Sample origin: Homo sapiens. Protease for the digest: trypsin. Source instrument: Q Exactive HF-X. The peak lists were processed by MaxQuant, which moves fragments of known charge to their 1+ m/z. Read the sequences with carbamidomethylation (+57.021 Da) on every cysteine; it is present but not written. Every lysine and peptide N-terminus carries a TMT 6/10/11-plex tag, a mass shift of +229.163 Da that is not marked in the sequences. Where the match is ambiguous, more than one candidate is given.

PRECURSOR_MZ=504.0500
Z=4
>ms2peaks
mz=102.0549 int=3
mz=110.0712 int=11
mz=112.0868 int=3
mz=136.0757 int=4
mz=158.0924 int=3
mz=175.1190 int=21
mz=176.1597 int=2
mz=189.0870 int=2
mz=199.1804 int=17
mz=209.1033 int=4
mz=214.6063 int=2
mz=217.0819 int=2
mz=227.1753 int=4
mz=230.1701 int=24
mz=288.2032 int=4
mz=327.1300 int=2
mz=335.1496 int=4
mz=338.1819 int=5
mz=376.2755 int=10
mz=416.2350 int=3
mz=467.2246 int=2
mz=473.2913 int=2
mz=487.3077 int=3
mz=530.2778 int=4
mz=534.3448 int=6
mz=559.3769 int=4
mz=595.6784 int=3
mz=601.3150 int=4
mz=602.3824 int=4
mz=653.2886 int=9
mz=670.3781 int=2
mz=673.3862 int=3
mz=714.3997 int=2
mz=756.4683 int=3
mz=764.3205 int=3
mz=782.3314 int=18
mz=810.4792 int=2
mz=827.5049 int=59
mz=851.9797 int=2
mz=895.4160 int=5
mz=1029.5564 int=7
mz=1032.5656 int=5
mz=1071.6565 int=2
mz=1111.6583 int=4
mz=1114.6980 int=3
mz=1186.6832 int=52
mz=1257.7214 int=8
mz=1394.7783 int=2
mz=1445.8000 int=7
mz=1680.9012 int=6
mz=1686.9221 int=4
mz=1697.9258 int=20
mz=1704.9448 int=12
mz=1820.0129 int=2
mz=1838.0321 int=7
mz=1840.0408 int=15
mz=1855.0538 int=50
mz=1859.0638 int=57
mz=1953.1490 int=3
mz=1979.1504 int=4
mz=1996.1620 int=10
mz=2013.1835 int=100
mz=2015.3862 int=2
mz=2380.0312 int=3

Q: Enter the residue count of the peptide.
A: The peptide has 12 residues.

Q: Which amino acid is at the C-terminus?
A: R = arginine.

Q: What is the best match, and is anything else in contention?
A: GENALKDAHSKR, probability 0.99

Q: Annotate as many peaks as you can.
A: immonium E 102.0549, immonium H 110.0712, immonium R-NH3 112.0868, y1-NH3 158.0924, y1 175.1190, whole tag 230.1701, b2 416.2350, b3 530.2778, b4 601.3150, y3-NH3 602.3824, b5 714.3997, y4 756.4683, y5-NH3 810.4792, y5 827.5049, b6 1071.6565, b7 1186.6832, b8 1257.7214, b9 1394.7783, parent 2013.1835